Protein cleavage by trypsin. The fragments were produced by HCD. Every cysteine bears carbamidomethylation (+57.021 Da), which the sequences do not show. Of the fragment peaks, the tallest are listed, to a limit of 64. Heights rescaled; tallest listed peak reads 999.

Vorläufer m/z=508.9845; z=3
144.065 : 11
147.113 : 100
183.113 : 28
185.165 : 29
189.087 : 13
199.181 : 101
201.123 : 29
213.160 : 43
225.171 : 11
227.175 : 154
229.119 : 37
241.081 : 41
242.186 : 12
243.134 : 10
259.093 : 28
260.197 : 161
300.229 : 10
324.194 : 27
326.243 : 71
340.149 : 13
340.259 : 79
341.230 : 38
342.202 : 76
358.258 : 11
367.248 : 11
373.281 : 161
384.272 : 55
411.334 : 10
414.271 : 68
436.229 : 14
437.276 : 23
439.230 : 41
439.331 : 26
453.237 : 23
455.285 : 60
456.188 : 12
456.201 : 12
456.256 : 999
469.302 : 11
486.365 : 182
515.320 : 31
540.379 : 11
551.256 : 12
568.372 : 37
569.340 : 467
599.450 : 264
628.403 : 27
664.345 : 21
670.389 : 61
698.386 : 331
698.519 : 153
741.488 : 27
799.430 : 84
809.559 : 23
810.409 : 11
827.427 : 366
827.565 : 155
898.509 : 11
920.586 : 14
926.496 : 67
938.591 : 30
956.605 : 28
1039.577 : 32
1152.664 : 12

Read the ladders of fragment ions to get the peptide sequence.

For precursor m/z 508.9845 and charge 3+: neutral mass 1523.932 Da.

y series (read from the C-terminus; start 19.018, water plus a proton):
y1 147.113: +128.095 = K
y2 260.197: +113.084 = L/I
y3 373.281: +113.084 = L/I
y4 486.365: +113.084 = L/I
y5 599.450: +113.085 = L/I
y6 698.519: +99.069 = V
y7 827.565: +129.046 = E
y8 956.605: +129.040 = E
Delta (MH+ - last y): 568.33 = an open gap

b series, read from the N-terminus, beginning at a proton (1.007):
b? 341.230: +340.223 = an open gap
b? 456.256: +115.026 = D
b? 569.340: +113.084 = L/I
b? 698.386: +129.046 = E
b? 827.427: +129.041 = E
b? 926.496: +99.069 = V
b? 1039.577: +113.081 = L/I
b? 1152.664: +113.087 = L/I
What is left from the last b ion to MH+ less water: 354.26 = an open gap

Combined: [340.223 Da]DLEEVLLLLK. These steps give only the mass of each gap. Leu and Ile weigh the same, so both are written L.

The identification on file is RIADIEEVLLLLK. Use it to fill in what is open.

340.223 Da is RIA, whose residues add up to 340.222.
Total: 1523.929 Da calculated, 1523.932 Da from the precursor.

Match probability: 99%
Assignments: 147.113 = y1 | 260.197 = y2 | 373.281 = y3 | 486.365 = y4 | 599.450 = y5 | 300.229 = y5²⁺ | 698.519 = y6 | 827.565 = y7 | 956.605 = y8 | 341.230 = b3 | 456.256 = b4 | 569.340 = b5 | 698.386 = b6 | 827.427 = b7 | 926.496 = b8 | 1039.577 = b9 | 1152.664 = b10 | 242.186 = y2-H2O | 938.591 = y8-H2O | 439.230 = b4-NH3 | 670.389 = a6 | 799.430 = a7 | 185.165 = internal VL-CO | 199.181 = internal LL-CO | 201.123 = internal DI-CO | 213.160 = internal VL | 227.175 = internal LL | 229.119 = internal DI | 241.081 = internal EE-H2O | 243.134 = internal IE | 259.093 = internal EE | 324.194 = internal EVL-H2O | 326.243 = internal VLL | 340.259 = internal LLL | 342.202 = internal EVL | 439.331 = internal VLLL | 455.285 = internal EVLL